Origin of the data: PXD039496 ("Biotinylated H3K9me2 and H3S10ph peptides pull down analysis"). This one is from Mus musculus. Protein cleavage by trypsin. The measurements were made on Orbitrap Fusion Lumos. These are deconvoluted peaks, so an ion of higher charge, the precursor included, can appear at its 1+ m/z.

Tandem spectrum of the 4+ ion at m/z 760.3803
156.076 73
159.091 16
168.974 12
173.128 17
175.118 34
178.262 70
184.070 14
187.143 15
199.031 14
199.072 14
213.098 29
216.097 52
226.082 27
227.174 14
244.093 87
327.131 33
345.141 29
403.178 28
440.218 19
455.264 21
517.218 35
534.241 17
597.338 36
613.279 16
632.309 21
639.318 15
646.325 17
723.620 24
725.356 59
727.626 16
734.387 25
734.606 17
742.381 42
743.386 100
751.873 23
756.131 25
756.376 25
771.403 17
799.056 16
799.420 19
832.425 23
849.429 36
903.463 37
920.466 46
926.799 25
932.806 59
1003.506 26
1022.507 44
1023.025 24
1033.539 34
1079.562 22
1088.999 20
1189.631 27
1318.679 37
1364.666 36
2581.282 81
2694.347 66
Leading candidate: NETLDATHLAEFHQIEGVIADHGLTLGH
Certainty: probable, 90%
Other possibilities: none
Modified residues: none
Molecular formula: C133H204N38O44
Monoisotopic mass: 3037.4894 Da
Protein match: Phenylalanine--tRNA ligase alpha subunit (Farsa, Q8C0C7)
Position in protein: 359-386
Precursor neutral mass: 3037.492 Da
Specificity: one end was not made by the enzyme
Order not fixed by the main ion series: N1-E2, D5-L9, A10-I15, G17-V18, G23-L26
Peak identities:
156.076 y1
213.098 y2
216.097 a2
226.082 b2-H2O
244.093 b2
327.131 b3-H2O
345.141 b3
440.218 b4-H2O
597.338 y6
734.387 y7
756.131 prec-NH3++++
756.376 prec-NH3++++ isotope
771.403 y15-H2O++
849.429 y8
920.466 y9
1022.507 y19++
1033.539 y10
1189.631 y12
1318.679 y13
2581.282 y24
2694.347 y25